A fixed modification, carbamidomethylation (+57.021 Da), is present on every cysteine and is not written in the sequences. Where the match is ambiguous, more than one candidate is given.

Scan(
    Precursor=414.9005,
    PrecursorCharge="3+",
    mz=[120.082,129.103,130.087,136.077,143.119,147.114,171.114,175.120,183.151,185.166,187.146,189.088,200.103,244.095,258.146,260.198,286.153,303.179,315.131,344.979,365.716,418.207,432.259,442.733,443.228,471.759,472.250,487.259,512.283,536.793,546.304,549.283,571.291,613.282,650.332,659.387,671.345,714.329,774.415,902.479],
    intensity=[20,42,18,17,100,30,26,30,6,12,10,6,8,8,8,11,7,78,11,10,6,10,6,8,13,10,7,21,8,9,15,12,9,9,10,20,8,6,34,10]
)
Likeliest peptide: GIVAQDLKDQR
ID confidence: almost certain
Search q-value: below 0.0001 | Order taken from the database: G1-I2
Ions assigned:
143.119	a2
171.114	b2
175.120	y1
200.103	internal AQ
244.095	internal QD
286.153	y2-17
303.179	y2
315.131	internal AQD
418.207	y3
442.733	y7-18^2+
443.228	y7-17^2+
487.259	y8^2+
536.793	y9^2+
546.304	y4
659.387	y5
774.415	y6
902.479	y7

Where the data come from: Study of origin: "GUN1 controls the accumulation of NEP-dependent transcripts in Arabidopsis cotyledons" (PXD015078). The sample originates from Arabidopsis thaliana. Sample details: strain: Col-0; genotype: wild type; material: seedlings (cotyledons); treatment: lincomycin; time: 6 days after sowing; extract: soluble protein fraction. The sample was digested using trypsin. Spectra were acquired on Q Exactive.